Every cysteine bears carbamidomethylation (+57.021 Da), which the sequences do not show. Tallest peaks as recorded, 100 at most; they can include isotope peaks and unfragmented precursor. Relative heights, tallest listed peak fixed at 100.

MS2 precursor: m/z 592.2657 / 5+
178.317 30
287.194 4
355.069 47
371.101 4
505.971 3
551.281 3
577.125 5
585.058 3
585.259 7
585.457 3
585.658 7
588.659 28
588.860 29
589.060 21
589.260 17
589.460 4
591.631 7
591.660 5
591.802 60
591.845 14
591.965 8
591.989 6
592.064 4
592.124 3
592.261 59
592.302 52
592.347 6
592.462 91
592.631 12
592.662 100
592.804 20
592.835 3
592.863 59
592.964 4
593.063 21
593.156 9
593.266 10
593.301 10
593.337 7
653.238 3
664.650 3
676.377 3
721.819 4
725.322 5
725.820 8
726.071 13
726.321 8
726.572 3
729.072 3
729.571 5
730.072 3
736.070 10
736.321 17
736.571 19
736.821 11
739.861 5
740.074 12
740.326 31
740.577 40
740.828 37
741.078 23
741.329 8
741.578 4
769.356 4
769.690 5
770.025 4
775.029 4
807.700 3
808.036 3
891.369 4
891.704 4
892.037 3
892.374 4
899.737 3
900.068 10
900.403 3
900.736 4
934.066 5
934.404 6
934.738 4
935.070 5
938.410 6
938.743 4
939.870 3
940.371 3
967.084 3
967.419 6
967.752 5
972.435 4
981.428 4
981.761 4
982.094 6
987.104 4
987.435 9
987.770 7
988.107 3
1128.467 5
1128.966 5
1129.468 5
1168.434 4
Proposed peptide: EDFEDRDDENWLCHTLYFPGDKR (confidence 90%)
Molecular formula: C129H181N35O44S
Monoisotopic mass: 2956.2722 Da
Precursor error: +6.7 ppm
Share of listed intensity explained: 50%
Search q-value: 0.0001
Measured neutral mass: 2956.292 Da
Fragment matches: 592.66: p^5 M+2, 592.46: p^5 M+1, 592.86: p^5 M+3, 592.26: p^5, 740.58: p^4 M+2, 740.83: p^4 M+3, 740.33: p^4 M+1, 588.86: p-NH3^5, 588.66: p-H2O^5, 589.06: p-NH3^5 M+1, 589.26: p-NH3^5 M+2, 740.07: p^4, 934.40: c22^3 M+1, 769.69: z18^3 M+1, 935.07: c22^3 M+3, 934.07: c22^3, 1128.47: c17^2, 1129.47: c17^2 M+2, 1128.97: c17^2 M+1, 891.37: c21^3, 891.70: c21^3 M+1, 934.74: c22^3 M+2, 770.03: z18^3 M+2, 1168.43: c9, 892.37: c21^3 M+3, 287.19: z2, 769.36: z18^3, 589.46: p-NH3^5 M+3, 892.04: c21^3 M+2, 899.74: z21^3, 940.37: c14^2 M+1, 939.87: c14^2, 653.24: c5, 807.70: z19^3, 808.04: z19^3 M+1

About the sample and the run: Sample conditions: organism: Homo sapiens; method: Orbitrap Fusion Lumos, trypsin digest, EThcD. Proteins were subjected to digestion with trypsin. Ion dissociation was performed by EThcD.